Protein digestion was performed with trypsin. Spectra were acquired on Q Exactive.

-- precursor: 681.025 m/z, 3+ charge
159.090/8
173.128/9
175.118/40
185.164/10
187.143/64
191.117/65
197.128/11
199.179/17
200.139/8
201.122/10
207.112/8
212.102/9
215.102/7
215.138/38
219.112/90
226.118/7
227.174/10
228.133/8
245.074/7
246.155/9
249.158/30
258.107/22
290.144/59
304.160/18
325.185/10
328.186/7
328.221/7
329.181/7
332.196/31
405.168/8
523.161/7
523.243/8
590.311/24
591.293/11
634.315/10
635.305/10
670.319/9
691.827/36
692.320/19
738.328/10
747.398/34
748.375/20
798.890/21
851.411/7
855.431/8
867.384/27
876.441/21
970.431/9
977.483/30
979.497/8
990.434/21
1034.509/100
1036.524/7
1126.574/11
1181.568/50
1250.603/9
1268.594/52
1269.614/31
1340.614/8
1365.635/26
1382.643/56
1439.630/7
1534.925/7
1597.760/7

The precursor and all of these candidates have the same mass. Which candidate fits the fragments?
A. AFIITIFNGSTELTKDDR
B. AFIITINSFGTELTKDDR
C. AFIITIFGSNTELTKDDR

B, namely AFIITINSFGTELTKDDR. Matched b and y ions per candidate: 14 for A, 18 for B and 14 for C.

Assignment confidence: 99%
Assignments: 175.118 y1; 187.143 internal-IT-CO; 191.117 a2; 197.128 internal-IT-H2O; 199.179 internal-II-CO; 200.139 internal-IN-CO; 215.138 internal-IT; 219.112 b2; 227.174 internal-II; 228.133 internal-IN; 290.144 y2; 328.221 internal-IIT; 329.181 internal-TIN; 332.196 b3; 405.168 y3; 591.293 y10^2+; 634.315 y5; 691.827 y12^2+; 747.398 y6; 748.375 y13^2+; 798.890 y14^2+; 855.431 y15^2+; 876.441 y7; 977.483 y8; 1034.509 y9; 1181.568 y10; 1250.603 y11-H2O; 1268.594 y11; 1365.635 y12-NH3; 1382.643 y12